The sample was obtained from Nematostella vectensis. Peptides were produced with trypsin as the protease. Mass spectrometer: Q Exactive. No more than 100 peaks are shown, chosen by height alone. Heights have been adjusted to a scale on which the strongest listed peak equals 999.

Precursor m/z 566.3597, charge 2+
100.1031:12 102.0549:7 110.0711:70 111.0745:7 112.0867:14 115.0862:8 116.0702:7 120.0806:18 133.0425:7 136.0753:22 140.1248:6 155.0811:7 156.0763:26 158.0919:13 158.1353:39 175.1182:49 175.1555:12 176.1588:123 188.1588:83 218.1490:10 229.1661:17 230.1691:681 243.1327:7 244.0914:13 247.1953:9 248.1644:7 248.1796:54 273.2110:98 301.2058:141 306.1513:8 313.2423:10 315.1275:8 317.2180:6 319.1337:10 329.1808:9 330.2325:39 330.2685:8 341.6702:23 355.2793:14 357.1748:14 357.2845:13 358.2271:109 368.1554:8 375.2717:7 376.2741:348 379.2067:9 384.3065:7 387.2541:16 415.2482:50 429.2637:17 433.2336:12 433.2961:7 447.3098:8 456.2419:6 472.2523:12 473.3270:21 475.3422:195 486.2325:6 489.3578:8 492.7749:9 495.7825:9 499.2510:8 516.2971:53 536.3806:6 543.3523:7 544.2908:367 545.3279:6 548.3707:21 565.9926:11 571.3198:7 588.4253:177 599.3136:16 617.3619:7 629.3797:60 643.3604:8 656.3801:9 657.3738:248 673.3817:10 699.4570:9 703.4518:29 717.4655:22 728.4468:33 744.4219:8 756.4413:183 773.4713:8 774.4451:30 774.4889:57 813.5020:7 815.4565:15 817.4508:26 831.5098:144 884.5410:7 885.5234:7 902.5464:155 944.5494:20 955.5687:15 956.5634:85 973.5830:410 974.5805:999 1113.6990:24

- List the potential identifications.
  [TMT6plex]-AGGEIVK[TMT6plex] - very high, 99%

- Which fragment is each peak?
  230.1691: whole tag | 544.2908: b4 | 376.2741: y1 | 657.3738: b5 | 475.3422: y2 | 756.4413: b6 | 588.4253: y3 | 831.5098: y6 | 301.2058: b1 | 358.2271: b2 | 273.2110: a1 | 629.3797: a5 | 774.4889: y5 | 516.2971: a4 | 415.2482: b3 | 330.2325: a2 | 728.4468: a6 | 717.4655: y4 | 387.2541: a3 | 357.1748: int GGEI | 244.0914: int GGE | 699.4570: y4-H2O | 102.0549: Imm-E | 813.5020: y6-H2O

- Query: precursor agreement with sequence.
  Using the theoretical m/z of 566.3605, one obtains an error of -1.5 ppm.

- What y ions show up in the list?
  y1, y2, y3, y4, y5 and y6.